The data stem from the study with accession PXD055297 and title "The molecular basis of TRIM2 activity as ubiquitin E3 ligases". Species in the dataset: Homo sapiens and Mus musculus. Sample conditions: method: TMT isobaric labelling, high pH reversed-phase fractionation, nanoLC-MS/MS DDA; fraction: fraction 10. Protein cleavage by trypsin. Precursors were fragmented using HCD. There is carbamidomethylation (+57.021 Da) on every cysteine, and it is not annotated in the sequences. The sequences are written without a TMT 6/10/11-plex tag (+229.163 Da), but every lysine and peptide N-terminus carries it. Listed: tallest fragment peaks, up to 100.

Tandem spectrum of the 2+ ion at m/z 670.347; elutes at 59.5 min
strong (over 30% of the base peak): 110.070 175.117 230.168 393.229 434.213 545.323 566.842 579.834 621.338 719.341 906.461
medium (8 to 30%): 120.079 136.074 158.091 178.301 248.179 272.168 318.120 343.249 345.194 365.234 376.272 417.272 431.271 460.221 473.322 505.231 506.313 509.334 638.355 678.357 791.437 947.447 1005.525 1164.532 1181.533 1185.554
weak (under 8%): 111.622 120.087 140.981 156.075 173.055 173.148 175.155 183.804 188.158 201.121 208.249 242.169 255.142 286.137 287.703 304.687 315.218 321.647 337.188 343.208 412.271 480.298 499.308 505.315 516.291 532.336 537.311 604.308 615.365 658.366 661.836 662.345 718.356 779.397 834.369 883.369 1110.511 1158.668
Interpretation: YLDGLDVCR
Certainty: 99%
Elemental formula: C55[13C]4H95N14[15N]O18S; Intensity explained: 49%; Bond coverage: 8 of 8; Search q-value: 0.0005; Residues the ladder does not order: none
Peak labels: Imm-Y = 136.074 | y1-NH3 = 158.091 | y1 = 175.117 | intact tag = 230.168 | LDG internal = 286.137 | y2-NH3 = 318.120 | a1 = 365.234 | b1 = 393.229 | y3 = 434.213 | b2 = 506.313 | b3 = 621.338 | b4 = 678.357 | y6 = 719.341 | b5 = 791.437 | y7 = 834.369 | b6 = 906.461 | y8 = 947.447 | b7 = 1005.525